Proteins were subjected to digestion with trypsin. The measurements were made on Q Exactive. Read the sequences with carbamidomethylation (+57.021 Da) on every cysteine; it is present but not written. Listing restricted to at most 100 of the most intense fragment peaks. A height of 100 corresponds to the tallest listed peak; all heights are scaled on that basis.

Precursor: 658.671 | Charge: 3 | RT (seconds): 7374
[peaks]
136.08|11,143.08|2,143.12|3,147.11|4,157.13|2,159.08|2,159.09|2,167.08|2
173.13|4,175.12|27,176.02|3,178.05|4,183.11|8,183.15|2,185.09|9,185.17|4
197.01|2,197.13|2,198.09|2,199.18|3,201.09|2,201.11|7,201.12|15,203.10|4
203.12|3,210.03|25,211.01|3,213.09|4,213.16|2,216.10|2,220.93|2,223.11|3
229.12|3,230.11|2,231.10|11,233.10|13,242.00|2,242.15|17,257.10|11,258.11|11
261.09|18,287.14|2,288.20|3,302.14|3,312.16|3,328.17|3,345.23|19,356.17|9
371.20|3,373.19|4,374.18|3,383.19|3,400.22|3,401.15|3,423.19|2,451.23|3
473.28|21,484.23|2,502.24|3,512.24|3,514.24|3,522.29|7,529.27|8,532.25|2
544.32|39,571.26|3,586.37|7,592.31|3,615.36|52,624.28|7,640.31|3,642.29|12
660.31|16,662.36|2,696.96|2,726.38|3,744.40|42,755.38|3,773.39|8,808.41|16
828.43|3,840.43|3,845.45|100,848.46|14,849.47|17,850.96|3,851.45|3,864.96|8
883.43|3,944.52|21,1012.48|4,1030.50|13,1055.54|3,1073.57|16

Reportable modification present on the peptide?
Negative.

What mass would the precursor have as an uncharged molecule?
By the relation M = (m/z − 1.00728) × 3, M is 1972.991 Da.

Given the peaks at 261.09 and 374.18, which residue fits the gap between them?
The difference is 113.09, which corresponds to leucine or isoleucine (L/I), residue mass 113.08.

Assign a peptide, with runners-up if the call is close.
- EMIQSALQEVTEAAQGLR (confidence 99%)

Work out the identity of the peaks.
- 845.45: y(8)
- 615.36: y(6)
- 744.40: y(7)
- 544.32: y(5)
- 175.12: y(1)
- 944.52: y(9)
- 473.28: y(4)
- 345.23: y(3)
- 261.09: b(2)
- 242.15: int. IQ
- 1073.57: y(10)
- 660.31: b(6)
- 201.12: int. VT
- 848.46: y(16)-H2O(2+)
- 1030.50: b(9)
- 233.10: a(2)
- 642.29: b(6)-H2O
- 258.11: int. QE
- 231.10: int. TE
- 356.17: b(3)-H2O
- 773.39: b(7)
- 183.11: int. VT-H2O
- 203.10: int. TE-CO
- 373.19: int. MIQ
- 173.13: int. VT-CO
- 1012.48: b(9)-H2O
- 213.09: int. TE-H2O
- 1055.54: y(10)-H2O
- 592.31: y(11)-H2O(2+)
- 288.20: y(2)
- 371.20: int. LQE
- 828.43: y(8)-NH3
- 302.14: int. TEA
- 755.38: b(7)-H2O
- 400.22: int. IQSA
- 502.24: b(4)
- 571.26: b(5)-H2O
- 883.43: b(8)-H2O
- 229.12: int. EV
- 374.18: b(3)
- 198.09: int. QS-H2O
- 159.08: int. SA
- 484.23: b(4)-H2O
- 230.11: int. QE-CO
- 216.10: int. QS
- 201.09: int. EA
- 143.08: int. AA

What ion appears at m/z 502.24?
Peak at m/z 502.24, assigned b(4): the first 4 residues (EMIQ), charge 1+.

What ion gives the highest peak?
Ion: y(8). m/z: 845.45. Corresponds to the last 8 residues (TEAAQGLR), charge 1+.

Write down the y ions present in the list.
y1, y2, y3, y4, y5, y6, y7, y8, y9 and y10.